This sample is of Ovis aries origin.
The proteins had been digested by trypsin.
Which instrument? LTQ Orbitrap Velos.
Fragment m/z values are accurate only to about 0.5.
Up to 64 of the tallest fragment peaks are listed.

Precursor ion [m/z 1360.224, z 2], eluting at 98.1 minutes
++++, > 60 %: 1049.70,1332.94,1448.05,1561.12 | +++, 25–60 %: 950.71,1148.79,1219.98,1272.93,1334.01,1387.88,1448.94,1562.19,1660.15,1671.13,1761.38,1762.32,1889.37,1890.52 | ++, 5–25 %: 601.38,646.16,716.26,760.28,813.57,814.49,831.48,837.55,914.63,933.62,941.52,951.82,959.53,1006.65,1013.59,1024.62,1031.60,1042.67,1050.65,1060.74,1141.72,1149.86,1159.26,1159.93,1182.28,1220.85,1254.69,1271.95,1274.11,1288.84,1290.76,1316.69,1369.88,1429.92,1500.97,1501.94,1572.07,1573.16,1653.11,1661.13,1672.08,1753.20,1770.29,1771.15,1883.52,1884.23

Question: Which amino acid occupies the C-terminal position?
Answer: The residue is arginine (R).

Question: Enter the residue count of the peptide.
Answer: The peptide has 24 residues.

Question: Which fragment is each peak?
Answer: y12 1332.94, y14 1561.12, y13 1448.05, y9 1049.70, y12 isotope 1334.01, y8 950.71, y10 1148.79, y16 1761.38, y15 1660.15, y14 isotope 1562.19, b11 1272.93, y13 isotope 1448.94, y11 1219.98, y17 isotope 1890.52, y17 1889.37, b12 1387.88, y16 isotope 1762.32, b15 1671.13, b7 831.48, b8 959.53, b14 1572.07, y11 isotope 1220.85, y9 isotope 1050.65, b16 1770.29, y10 isotope 1149.86, b13 isotope 1501.94, b10-H2O 1141.72, b13 1500.97, y15 isotope 1661.13, y8 isotope 951.82, b10 1159.93, b16 isotope 1771.15, b5 601.38, b15 isotope 1672.08, y13-H2O 1429.92, b9-H2O 1042.67, b9 1060.74, b11 isotope 1274.11, y21^2 1182.28, b15-H2O 1653.11, b8-H2O 941.52, b7-NH3 814.49, b12-H2O 1369.88, b11-H2O 1254.69, b14 isotope 1573.16, b16-NH3 1753.20, y8-NH3 933.62, y7 837.55, b7-H2O 813.57

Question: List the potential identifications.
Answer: VKEDEDDKTVLDLAVVLFETATLR
Reliability: secure

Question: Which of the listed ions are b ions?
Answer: b5, b7, b8, b9, b10, b11, b12, b13, b14, b15 and b16.

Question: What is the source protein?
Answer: Endoplasmin (JEQ12_014739, A0A6P3TF14), residues 701 to 724 (shared; other genes: 1).

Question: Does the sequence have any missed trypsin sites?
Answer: Uncut after K2 and K8; total 2.